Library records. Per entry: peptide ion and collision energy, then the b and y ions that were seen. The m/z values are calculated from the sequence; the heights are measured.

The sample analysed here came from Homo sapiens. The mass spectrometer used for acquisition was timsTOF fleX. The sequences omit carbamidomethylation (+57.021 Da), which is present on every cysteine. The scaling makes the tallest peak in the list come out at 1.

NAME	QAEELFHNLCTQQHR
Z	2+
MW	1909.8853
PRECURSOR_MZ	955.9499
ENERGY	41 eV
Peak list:
458.19|0.56 <b4>
571.27|0.99 <b5>
829.37|0.56 <y6>
1056.50|1.00 <y8>
1193.56|0.79 <y9>
1242.56|0.85 <b10>

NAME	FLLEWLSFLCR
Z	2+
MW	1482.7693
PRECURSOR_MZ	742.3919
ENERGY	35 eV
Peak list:
503.29|0.60 <b4>
595.30|0.36 <y4>
682.33|1.00 <y5>
689.37|0.59 <b5>
795.42|0.58 <y6>
802.45|0.44 <b6>
889.48|0.64 <b7>
981.50|0.66 <y7>
1110.54|0.45 <y8>
1223.62|0.48 <y9>

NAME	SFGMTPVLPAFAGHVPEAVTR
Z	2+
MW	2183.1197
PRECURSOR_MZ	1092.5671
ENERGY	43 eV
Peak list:
524.22|1.00 <b5>
672.37|0.62 <y6>
771.44|0.46 <y7>
833.42|0.40 <b8>
1351.71|0.71 <y13>
1512.77|0.52 <b15>

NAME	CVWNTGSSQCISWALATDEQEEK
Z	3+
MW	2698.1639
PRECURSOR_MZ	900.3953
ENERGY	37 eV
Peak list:
439.69|0.91 <y7^2>
475.21|0.77 <y8^2>
531.75|0.76 <y9^2>
560.23|0.46 <b4>
661.28|0.43 <b5>
718.30|0.73 <b6>
777.33|0.29 <y6>
805.33|0.88 <b7>
878.37|0.62 <y7>
949.41|0.58 <y8>
1019.95|0.42 <y18^2>
1062.49|1.00 <y9>
1133.53|0.37 <y10>
1180.45|0.31 <b10>
1293.54|0.37 <b11>
1380.57|0.19 <b12>
1406.64|0.09 <y12>

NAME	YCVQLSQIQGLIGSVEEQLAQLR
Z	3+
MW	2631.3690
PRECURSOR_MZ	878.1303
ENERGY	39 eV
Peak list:
324.10|0.24 <b2>
416.26|0.38 <y3>
423.17|0.41 <b3>
429.25|0.30 <y7^2>
487.30|0.71 <y4>
493.77|0.51 <y8^2>
543.30|0.48 <y9^2>
551.23|0.35 <b4>
586.82|0.57 <y10^2>
600.38|0.73 <y5>
615.33|0.49 <y11^2>
664.31|1.00 <b5>
671.87|0.30 <y12^2>
728.41|0.31 <y13^2>
728.44|0.96 <y6>
751.34|0.77 <b6>
756.92|0.43 <y14^2>
820.95|0.44 <y15^2>
857.48|0.20 <y7>
877.49|0.33 <y16^2>
879.40|0.53 <b7>
985.04|0.21 <y18^2>
986.53|0.45 <y8>
992.49|0.38 <b8>
1041.58|0.34 <y19^2>
1085.59|0.28 <y9>
1105.61|0.31 <y20^2>
1120.55|0.22 <b9>
1172.63|0.29 <y10>
1177.57|0.83 <b10>
1229.65|0.69 <y11>
1290.65|0.41 <b11>
1342.73|0.28 <y12>
1403.74|0.14 <b12>
1512.84|0.24 <y14>

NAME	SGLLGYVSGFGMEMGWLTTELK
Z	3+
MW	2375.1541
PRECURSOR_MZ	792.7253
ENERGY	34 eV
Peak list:
258.14|0.72 <b3>
260.20|0.21 <y2>
371.23|0.62 <b4>
389.24|0.43 <y3>
428.25|0.24 <b5>
445.75|0.41 <y7^2>
490.29|0.39 <y4>
539.78|0.40 <y9^2>
591.31|1.00 <b6>
591.33|0.88 <y5>
604.30|0.66 <y10^2>
690.38|0.73 <b7>
698.34|0.57 <y12^2>
704.42|0.83 <y6>
771.87|0.34 <y13^2>
777.41|0.24 <b8>
834.44|0.46 <b9>
843.90|0.43 <y15^2>
890.50|0.78 <y7>
893.43|0.57 <y16^2>
947.52|0.61 <y8>
974.96|0.42 <y17^2>
981.50|0.75 <b10>
1003.47|0.34 <y18^2>
1038.53|0.83 <b11>
1078.56|0.52 <y9>
1169.57|0.43 <b12>
1207.60|0.47 <y10>
1298.61|0.06 <b13>
1395.66|0.21 <y12>
1429.65|0.14 <b14>
1486.67|0.07 <b15>

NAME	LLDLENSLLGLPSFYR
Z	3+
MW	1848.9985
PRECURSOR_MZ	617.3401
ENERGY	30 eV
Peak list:
342.20|0.19 <b3>
455.29|0.63 <b4>
485.25|0.47 <y3>
572.28|0.31 <y4>
584.33|0.48 <b5>
669.34|1.00 <y5>
782.42|0.36 <y6>
785.40|0.42 <b7>
839.44|0.26 <y7>
898.49|0.42 <b8>
952.53|0.47 <y8>
1068.59|0.41 <b10>

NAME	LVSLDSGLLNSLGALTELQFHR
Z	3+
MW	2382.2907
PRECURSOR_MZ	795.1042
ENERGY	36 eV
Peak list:
213.16|0.27 <b2>
300.19|0.21 <b3>
312.18|0.09 <y2>
413.28|0.30 <b4>
459.25|0.18 <y3>
465.74|0.30 <y7^2>
522.29|0.23 <y8^2>
528.30|0.03 <b5>
586.31|0.27 <y10^2>
587.30|0.08 <y4>
615.33|0.16 <b6>
642.86|0.39 <y11^2>
672.36|0.28 <b7>
686.37|0.27 <y12^2>
700.39|0.25 <y5>
743.39|0.40 <y13^2>
785.44|0.36 <b8>
799.94|0.28 <y14^2>
829.43|0.11 <y6>
856.48|0.18 <y15^2>
884.99|0.54 <y16^2>
898.52|0.12 <b9>
928.50|0.26 <y17^2>
930.48|0.21 <y7>
986.02|0.71 <y18^2>
1042.56|0.17 <y19^2>
1043.56|0.29 <y8>
1086.08|1.00 <y20^2>
1099.60|0.08 <b11>
1114.60|0.16 <y9>
1135.61|0.40 <y21^2>
1171.62|0.18 <y10>
1284.71|0.13 <y11>
1371.74|0.13 <y12>

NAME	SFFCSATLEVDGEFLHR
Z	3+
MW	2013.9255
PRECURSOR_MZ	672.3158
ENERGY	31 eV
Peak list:
235.11|0.26 <b2>
312.18|0.42 <y2>
379.70|0.25 <y6^2>
382.18|0.30 <b3>
425.26|0.21 <y3>
437.21|0.37 <y7^2>
486.75|0.49 <y8^2>
542.21|0.24 <b4>
551.27|0.19 <y9^2>
572.33|0.19 <y4>
607.81|0.45 <y10^2>
629.24|0.28 <b5>
658.34|0.33 <y11^2>
693.85|0.39 <y12^2>
701.37|0.31 <y5>
737.37|0.04 <y13^2>
758.39|0.35 <y6>
801.32|0.33 <b7>
817.39|1.00 <y14^2>
873.42|0.67 <y7>
890.92|0.53 <y15^2>
914.41|0.22 <b8>
972.49|0.26 <y8>
1043.45|0.20 <b9>
1101.53|0.20 <y9>
1214.62|0.10 <y10>
1315.66|0.12 <y11>
1386.70|0.14 <y12>
1473.73|0.24 <y13>

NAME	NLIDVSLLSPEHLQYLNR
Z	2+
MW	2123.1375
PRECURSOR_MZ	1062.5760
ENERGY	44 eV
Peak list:
555.31|0.64 <b5>
642.35|0.84 <b6>
755.43|0.59 <b7>
868.51|1.00 <b8>
955.55|0.74 <b9>
1169.61|0.75 <y9>
1256.64|0.94 <y10>

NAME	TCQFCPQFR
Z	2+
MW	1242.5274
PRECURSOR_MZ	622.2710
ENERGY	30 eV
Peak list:
390.14|1.00 <b3>
537.21|0.66 <b4>
547.30|0.92 <y4>
697.24|0.27 <b5>
707.33|0.64 <y5>
854.40|0.85 <y6>
982.46|0.12 <y7>

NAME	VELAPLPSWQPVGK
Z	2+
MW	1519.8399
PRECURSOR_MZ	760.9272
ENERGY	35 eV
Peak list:
204.13|0.08 <y2>
229.12|0.11 <b2>
303.20|0.14 <y3>
342.20|0.67 <b3>
400.26|0.37 <y4>
413.24|0.33 <b4>
510.29|0.15 <b5>
528.31|0.09 <y5>
623.38|0.18 <b6>
714.39|0.14 <y6>
720.43|0.10 <b7>
801.43|0.14 <y7>
807.46|0.05 <b8>
898.48|0.65 <y8>
993.54|0.08 <b9>
1011.56|0.09 <y9>
1108.61|1.00 <y10>
1121.60|0.14 <b10>
1179.65|0.25 <y11>
1292.74|0.15 <y12>
1317.72|0.03 <b12>
1374.74|0.06 <b13>

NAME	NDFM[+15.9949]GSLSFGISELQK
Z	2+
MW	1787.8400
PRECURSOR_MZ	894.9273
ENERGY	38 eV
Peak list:
388.26|0.58 <y3>
517.30|0.94 <y4>
524.18|0.66 <b4>
581.20|1.00 <b5>
604.33|0.92 <y5>
668.23|0.66 <b6>
774.44|0.28 <y7>
781.32|0.48 <b7>
868.35|0.29 <b8>
921.50|0.64 <y8>
1008.54|0.82 <y9>
1015.42|0.53 <b9>
1185.52|0.43 <b11>
1265.67|0.61 <y12>

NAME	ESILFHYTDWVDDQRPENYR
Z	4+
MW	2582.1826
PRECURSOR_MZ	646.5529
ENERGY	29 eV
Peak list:
330.17|0.24 <b3>
338.18|0.10 <y2>
364.19|0.10 <b6^2>
443.25|0.16 <b4>
481.74|0.26 <y7^2>
539.26|0.17 <y8^2>
553.76|0.10 <b9^2>
596.77|1.00 <y9^2>
646.30|0.46 <y10^2>
646.80|0.44 <b10^2>
678.32|0.14 <y5>
727.38|0.08 <b6>
739.34|0.11 <y11^2>
796.86|0.15 <y12^2>
847.38|0.13 <y13^2>
890.44|0.06 <b7>
928.91|0.25 <y14^2>
997.44|0.04 <y15^2>
1070.98|0.12 <y16^2>
1077.51|0.12 <y8>
1106.52|0.09 <b9>
1227.58|0.04 <y19^2>
1292.59|0.06 <b10>